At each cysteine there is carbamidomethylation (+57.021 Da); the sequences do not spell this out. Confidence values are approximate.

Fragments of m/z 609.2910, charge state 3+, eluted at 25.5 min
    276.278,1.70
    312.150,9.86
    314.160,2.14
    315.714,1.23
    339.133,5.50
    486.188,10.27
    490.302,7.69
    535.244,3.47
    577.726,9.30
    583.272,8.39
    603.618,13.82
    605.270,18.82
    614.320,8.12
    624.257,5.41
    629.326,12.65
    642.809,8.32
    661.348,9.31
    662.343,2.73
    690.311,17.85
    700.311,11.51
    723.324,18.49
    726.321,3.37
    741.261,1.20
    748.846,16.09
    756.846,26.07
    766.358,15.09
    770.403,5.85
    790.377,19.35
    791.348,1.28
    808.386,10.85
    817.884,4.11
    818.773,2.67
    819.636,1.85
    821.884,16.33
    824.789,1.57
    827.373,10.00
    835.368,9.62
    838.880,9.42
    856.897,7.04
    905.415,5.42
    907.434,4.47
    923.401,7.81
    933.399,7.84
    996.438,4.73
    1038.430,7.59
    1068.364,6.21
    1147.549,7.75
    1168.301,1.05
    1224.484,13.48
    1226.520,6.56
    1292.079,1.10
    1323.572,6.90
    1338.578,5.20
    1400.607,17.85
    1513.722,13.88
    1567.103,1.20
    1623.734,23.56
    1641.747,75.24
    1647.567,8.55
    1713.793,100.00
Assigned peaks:
mz,ion
661.348,y6
905.415,y8
1147.549,y10
642.809,y11^2
700.311,y12^2
756.846,y13^2
1641.747,y14
856.897,y15^2
808.386,b7
583.272,b10^2
1623.734,y14-18
790.377,b7-18
603.618,precursor-17^3
Likeliest peptide: LAELDHELDEGDITQK, 99%
Chemical formula: C77H124N20O31 | Monoisotopic mass: 1824.8741 Da | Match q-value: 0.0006 | Protein: DMAP1-binding domain-containing protein (PDIGIT_LOCUS9829, A0A9W4XM67) | Measured neutral mass: 1824.851 Da

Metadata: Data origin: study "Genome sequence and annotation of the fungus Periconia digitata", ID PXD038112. Material from Periconia digitata was analysed. Proteomic data were generated to support genome annotation of the fungus Periconia digitata, grown in several liquid media. Mycelium proteins were extracted sequentially with different buffers and analysed by LC-MS/MS. Experimental condition: strain: Y3 (CNCM I-4278); material: mycelium. Protease for the digest: trypsin. Mass spectrometer used: timsTOF Pro.